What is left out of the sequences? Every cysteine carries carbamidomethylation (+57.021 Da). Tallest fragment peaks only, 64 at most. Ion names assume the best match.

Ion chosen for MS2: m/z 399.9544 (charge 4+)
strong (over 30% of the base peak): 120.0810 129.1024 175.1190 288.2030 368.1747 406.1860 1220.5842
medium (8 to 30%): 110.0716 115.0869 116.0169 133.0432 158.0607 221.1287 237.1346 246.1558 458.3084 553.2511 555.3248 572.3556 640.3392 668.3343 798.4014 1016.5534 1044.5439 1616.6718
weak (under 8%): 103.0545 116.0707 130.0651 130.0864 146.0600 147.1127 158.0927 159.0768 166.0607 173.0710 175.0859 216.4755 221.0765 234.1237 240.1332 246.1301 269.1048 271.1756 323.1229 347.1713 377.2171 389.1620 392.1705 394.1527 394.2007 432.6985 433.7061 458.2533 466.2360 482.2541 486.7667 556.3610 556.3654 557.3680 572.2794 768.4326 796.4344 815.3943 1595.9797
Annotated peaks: 175.1190 y1 +R, 246.1558 y2 +A, 406.1860 y3 +C, 553.2511 y4 +F, 1220.5842 y10, 377.2171 b3 +TFK, 466.2360 b8++, 1044.5439 b9 +L, 158.0927 y1-NH3, 389.1620 y3-NH3, 221.1287 a2, 1016.5534 a9, 668.3343 int PERDGL, 120.0810 Imm-F, 133.0432 Imm-C(cam)
Peptide: TFKPERDGLFCAR
Confidence in the match: 0.99
Chemical formula: C70H109N21O20S; Calculated mass: 1595.7878 Da; Mass error: +0.4 ppm; Measured neutral mass: 1595.788 Da; Residues whose order the peaks leave open: T1-K3, P4-G8

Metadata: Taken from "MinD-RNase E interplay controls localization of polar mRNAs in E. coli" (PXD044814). Taxon: Escherichia coli. Conditions of this sample: strain: chi1488 (minicell-producing); material: minicells (cell poles); extract: anti-GFP pull-down of MS2-GFP-bound RNA, on-bead tryptic digest. Peptides were generated by digestion with trypsin. Tandem mass spectra were obtained on Q Exactive Plus. Fragments with a clear isotope pattern were recalculated as singly charged ions.